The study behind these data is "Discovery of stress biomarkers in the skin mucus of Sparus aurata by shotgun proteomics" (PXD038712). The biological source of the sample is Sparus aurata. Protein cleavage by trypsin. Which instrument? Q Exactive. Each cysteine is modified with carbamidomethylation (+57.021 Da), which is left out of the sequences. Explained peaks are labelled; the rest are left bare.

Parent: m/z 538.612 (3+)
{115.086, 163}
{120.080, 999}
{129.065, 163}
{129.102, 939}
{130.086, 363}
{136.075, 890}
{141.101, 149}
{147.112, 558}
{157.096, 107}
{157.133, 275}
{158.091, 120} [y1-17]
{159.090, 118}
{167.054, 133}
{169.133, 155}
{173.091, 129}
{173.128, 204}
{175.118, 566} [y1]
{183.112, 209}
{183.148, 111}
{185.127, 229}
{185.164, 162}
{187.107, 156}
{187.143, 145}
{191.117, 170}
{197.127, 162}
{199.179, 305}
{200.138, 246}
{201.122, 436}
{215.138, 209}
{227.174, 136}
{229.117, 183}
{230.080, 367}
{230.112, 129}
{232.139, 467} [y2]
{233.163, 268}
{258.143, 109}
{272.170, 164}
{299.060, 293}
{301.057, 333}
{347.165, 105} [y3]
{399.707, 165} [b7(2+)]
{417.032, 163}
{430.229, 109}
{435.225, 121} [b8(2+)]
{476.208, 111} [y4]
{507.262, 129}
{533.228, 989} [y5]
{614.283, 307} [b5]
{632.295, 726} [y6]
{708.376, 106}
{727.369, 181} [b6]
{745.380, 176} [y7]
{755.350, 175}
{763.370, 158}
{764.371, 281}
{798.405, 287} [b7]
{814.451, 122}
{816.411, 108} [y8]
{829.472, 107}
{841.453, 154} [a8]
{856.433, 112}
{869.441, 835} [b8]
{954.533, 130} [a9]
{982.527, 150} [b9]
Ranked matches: {"QRAEELAAIVGEDGR": "near certain"}
Modified residues: none; Elemental formula: C66H112N22O25; Calculated mass: 1612.8169 Da; Cleavages seen: 10 of 14; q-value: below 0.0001; Precursor neutral mass: 1612.814 Da; Stretches of unproven order: Q1-E5